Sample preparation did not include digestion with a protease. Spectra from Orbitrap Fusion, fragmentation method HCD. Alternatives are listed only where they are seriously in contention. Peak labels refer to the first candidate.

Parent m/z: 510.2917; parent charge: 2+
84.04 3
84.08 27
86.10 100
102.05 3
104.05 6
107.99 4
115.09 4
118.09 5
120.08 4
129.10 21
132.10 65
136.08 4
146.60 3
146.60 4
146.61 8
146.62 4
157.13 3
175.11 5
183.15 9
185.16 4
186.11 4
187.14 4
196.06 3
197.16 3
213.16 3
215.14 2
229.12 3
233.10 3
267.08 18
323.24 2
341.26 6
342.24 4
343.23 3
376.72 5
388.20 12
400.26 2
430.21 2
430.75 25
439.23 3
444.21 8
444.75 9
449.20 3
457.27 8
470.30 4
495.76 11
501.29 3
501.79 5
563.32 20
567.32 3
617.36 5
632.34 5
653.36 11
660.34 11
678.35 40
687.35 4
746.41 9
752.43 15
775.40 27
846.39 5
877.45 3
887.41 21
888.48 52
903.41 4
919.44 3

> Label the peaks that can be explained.
84.08: imm K-NH3
86.10: imm L/I
132.10: y1
136.08: imm Y
187.14: internal TI-CO
215.14: internal TI
342.24: y3
343.23: b3
388.20: b7^2
400.26: b4
444.75: b8^2
449.20: internal IGYD
457.27: y4
501.29: parent-H2O^2
563.32: b5
660.34: b6-H2O
678.35: b6
775.40: b7
888.48: b8

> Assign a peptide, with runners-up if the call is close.
KTIGYDPII
Confidence: 0.99

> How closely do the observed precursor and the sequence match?
We calculate m/z 510.2922, so the error is -1.0 ppm.

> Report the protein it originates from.
D-3-phosphoglycerate dehydrogenase (PHGDH, O43175), residues 170 to 178.